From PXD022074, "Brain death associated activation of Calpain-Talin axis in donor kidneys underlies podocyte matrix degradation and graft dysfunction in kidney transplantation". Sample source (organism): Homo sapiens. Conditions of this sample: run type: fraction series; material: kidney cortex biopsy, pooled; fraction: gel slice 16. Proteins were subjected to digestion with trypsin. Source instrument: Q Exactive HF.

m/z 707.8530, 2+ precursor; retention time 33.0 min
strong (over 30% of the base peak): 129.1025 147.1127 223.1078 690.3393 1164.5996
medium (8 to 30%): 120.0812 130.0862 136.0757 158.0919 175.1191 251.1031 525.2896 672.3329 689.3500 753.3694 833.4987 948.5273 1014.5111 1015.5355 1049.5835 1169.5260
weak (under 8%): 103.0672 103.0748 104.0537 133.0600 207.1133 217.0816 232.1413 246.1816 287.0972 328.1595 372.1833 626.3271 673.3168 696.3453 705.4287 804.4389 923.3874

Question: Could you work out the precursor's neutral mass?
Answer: It is 1413.691 Da, since (m/z − 1.00728) × 2 gives that value.

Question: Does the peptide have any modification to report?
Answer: None to report.

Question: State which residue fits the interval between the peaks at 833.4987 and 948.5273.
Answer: The observed gap, 115.0286, agrees with the residue mass of aspartate (D), 115.0269.

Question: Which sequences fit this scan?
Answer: SYDTDQGRVFVK
Conf.: 99%

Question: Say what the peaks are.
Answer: 120.0812 [immonium F], 129.1025 [y1-H2O+], 130.0862 [y1-NH3+], 136.0757 [immonium Y], 147.1127 [y1+], 217.0816 [internal DT], 223.1078 [a2+], 246.1816 [y2+], 251.1031 [b2+], 525.2896 [y9++], 833.4987 [y7+], 923.3874 [b8+], 948.5273 [y8+], 1049.5835 [y9+], 1164.5996 [y10+], 1169.5260 [b10+]

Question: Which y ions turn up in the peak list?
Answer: y1, y2, y7, y8, y9 and y10.

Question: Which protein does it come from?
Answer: Ketosamine-3-kinase (FN3KRP, Q9HA64), residues 30 to 41.

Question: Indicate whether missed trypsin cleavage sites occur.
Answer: 1 found, after R8.